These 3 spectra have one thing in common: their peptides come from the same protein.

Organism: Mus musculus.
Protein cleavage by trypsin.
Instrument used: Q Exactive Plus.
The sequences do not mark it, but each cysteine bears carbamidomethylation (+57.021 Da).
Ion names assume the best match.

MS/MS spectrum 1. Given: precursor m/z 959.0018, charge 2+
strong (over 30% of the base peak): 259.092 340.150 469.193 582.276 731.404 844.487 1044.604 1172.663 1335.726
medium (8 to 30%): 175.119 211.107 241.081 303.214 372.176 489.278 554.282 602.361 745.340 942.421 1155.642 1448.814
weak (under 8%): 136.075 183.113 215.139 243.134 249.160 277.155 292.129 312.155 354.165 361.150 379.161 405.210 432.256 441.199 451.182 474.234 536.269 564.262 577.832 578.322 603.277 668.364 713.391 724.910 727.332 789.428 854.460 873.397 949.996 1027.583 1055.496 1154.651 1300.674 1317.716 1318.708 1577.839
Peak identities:
mz,ion
136.075,immonium Y
175.119,y1+
183.113,a2+
211.107,b2+
215.139,int EL-CO
241.081,int EE-H2O
243.134,int EL
249.160,int LY-CO
259.092,int EE
277.155,int LY
292.129,int YQ
303.214,y2+
312.155,a3+
340.150,b3+
354.165,int EEL-H2O
361.150,int YQS-H2O
372.176,int EEL
379.161,int YQS
405.210,int LYQ
432.256,y3+
441.199,a4+
451.182,b4-H2O+
469.193,b4+
489.278,y4+
554.282,a5+
564.262,b5-H2O+
577.832,y10-H2O++
578.322,y10-NH3++
582.276,b5+
602.361,y5+
668.364,y11++
713.391,y6-H2O+
724.910,y12++
727.332,b6-H2O+
731.404,y6+
745.340,b6+
789.428,y13++
844.487,y7+
873.397,b7+
942.421,b8-H2O+
949.996,precursor-H2O++
1027.583,y9-NH3+
1044.604,y9+
1055.496,b9-H2O+
1154.651,y10-H2O+
1155.642,y10-NH3+
1172.663,y10+
1317.716,y11-H2O+
1318.708,y11-NH3+
1335.726,y11+
1448.814,y12+
1577.839,y13+
Suggested sequence: (-17.03)-QVEELYQSLLELGEKR
Match probability: 99%

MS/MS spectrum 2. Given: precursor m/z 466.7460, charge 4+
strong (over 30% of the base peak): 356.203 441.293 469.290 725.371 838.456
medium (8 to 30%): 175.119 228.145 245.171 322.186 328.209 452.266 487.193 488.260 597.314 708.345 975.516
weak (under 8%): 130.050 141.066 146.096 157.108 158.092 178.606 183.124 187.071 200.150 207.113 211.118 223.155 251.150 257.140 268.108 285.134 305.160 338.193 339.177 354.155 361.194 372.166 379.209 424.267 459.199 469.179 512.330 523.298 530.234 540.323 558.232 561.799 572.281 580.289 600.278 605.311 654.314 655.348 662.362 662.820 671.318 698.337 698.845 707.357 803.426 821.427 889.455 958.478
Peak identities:
mz,ion
157.108,y1-H2O+
158.092,y1-NH3+
175.119,y1+
178.606,b3++
187.071,int AD
200.150,a2+
211.118,b2-NH3+
223.155,int HL-CO
228.145,b2+
251.150,int HL
257.140,int FH-CO
285.134,int FH
305.160,y2-NH3+
322.186,y2+
328.209,a3+
338.193,b3-H2O+
339.177,b3-NH3+
354.155,int SFH-H2O
356.203,b3+
372.166,int SFH
379.209,int HLQ
441.293,a4+
452.266,b4-NH3+
469.290,b4+
487.193,int DSFH
488.260,y7++
512.330,a5+
523.298,b5-NH3+
540.323,b5+
561.799,y8++
580.289,y4-NH3+
597.314,y4+
605.311,y9++
654.314,y10-NH3++
655.348,b6+
662.820,y10++
698.337,y11++
708.345,y5-NH3+
725.371,y5+
821.427,y6-NH3+
838.456,y6+
889.455,b8+
958.478,y7-NH3+
975.516,y7+
Suggested sequence: RAQLADSFHLQQFFR
Match probability: 99%

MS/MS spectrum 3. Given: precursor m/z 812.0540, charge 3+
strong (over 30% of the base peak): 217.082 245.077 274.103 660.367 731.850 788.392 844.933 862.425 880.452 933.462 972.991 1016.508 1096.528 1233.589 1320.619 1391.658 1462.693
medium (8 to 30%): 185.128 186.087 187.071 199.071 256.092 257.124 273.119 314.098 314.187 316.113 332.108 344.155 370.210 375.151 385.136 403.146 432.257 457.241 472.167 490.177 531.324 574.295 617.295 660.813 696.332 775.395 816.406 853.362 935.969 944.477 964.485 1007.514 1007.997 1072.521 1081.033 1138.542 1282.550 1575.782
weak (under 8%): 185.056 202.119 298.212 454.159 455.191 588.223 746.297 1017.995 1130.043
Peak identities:
mz,ion
185.128,int AL
186.087,int GQ
187.071,int AD
199.071,int ES-H2O
217.082,int ES
245.077,int DE
256.092,b3-H2O+
257.124,int GQA
273.119,int SGQ
274.103,b3+
298.212,int ALL
314.098,int DES-H2O
316.113,int ADE
332.108,int DES
344.155,int SGQA
370.210,int GQAL
375.151,a4+
385.136,b4-H2O+
403.146,b4+
432.257,y3+
472.167,b5-H2O+
490.177,b5+
531.324,y4+
617.295,y10++
660.367,y5+
660.813,y11++
696.332,y12++
731.850,y13++
746.297,b8+
775.395,y6+
788.392,y14++
844.933,y15++
862.425,y7+
880.452,y16++
933.462,y8+
935.969,y17-NH3++
944.477,y17++
964.485,y18-NH3++
972.991,y18++
1007.997,y19-NH3++
1016.508,y19++
1072.521,y20-NH3++
1081.033,y20++
1096.528,y9+
1138.542,y21++
1233.589,y10+
1320.619,y11+
1391.658,y12+
1462.693,y13+
1575.782,y14+
Suggested sequence: SADESGQALLAASHYASDEVREK
Match probability: 99%

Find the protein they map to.
Spectrin alpha chain, non-erythrocytic 1 (Sptan1, P16546).